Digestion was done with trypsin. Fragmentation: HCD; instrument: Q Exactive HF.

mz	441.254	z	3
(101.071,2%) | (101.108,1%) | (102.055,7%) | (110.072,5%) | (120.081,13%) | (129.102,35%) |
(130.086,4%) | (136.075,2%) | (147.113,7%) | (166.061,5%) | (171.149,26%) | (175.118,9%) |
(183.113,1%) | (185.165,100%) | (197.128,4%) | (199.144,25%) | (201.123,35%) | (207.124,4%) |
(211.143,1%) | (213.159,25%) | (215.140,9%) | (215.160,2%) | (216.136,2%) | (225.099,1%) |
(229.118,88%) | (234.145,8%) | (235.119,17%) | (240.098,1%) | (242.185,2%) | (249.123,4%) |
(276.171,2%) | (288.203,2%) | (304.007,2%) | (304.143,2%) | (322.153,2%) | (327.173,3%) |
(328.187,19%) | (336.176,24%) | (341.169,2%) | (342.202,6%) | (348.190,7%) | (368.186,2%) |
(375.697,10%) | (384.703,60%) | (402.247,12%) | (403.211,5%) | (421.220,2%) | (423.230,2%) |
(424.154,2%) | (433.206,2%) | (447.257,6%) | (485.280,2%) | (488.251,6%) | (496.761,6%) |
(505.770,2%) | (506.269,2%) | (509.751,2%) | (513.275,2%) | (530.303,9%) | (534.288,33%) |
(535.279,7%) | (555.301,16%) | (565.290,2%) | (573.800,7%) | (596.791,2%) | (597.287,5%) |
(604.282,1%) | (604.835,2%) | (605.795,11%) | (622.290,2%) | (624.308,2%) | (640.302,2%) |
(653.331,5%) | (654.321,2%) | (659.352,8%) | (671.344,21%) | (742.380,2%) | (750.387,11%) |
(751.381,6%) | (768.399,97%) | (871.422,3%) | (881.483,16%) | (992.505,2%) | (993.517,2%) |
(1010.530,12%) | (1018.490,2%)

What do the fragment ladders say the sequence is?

The neutral mass of the precursor (m/z 441.254, 3+) is 1320.740 Da.

The y series goes from the C-terminus, and its starting value is water plus a proton (19.018):
y1 147.113: +128.095 = K
y2 234.145: +87.032 = S
y3 348.190: +114.045 = N
y4 447.257: +99.067 = V
y5 534.288: +87.031 = S
y6 671.344: +137.056 = H
y7 768.399: +97.055 = P
y8 881.483: +113.084 = L/I
y9 1010.530: +129.047 = E
Going from the last y ion to the whole peptide (MH+): 311.22 = an unread stretch

Reading, N- to C-terminus: (311.22 Da)ELPHSVNSK (unresolved stretches are given as masses). Leu and Ile weigh the same, so both are written L.

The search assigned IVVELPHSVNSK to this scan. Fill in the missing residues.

IVV weighs 311.221, for the gap of 311.22.
Peptide mass: 1320.740 Da (calculated).

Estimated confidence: 99%
Peak identities: 185.165 (a2) | 768.399 (y7) | 229.118 (int(VE)) | 384.703 (y7²⁺) | 129.102 (y1-H2O) | 201.123 (int(VE-CO)) | 534.288 (y5) | 171.149 (int(VV-CO)) | 213.159 (b2) | 199.144 (int(VV)) | 336.176 (y6²⁺) | 671.344 (y6) | 328.187 (int(VVE)) | 235.119 (int(PH)) | 881.483 (y8) | 555.301 (y10²⁺) | 1010.530 (y9) | 750.387 (y7-H2O) | 375.697 (y7-H2O²⁺) | 234.145 (y2) | 348.190 (y3) | 102.055 (imm(E)) | 147.113 (y1) | 447.257 (y4) | 496.761 (y9-H2O²⁺) | 342.202 (int(VEL)) | 653.331 (y6-H2O) | 110.072 (imm(H)) | 207.124 (int(PH-CO)) | 130.086 (y1-NH3) | 327.173 (y6-H2O²⁺) | 622.290 (int(PHSVNS)) | 421.220 (int(PHSV)) | 506.269 (y9²⁺ isotope) | 505.770 (y9²⁺) | 322.153 (int(PHS)) | 304.143 (int(PHS-H2O)) | 216.136 (y2-H2O) | 604.835 (y11²⁺) | 654.321 (y6-NH3) | 225.099 (int(HS)) | 101.108 (imm(K)) | 211.143 (int(LP))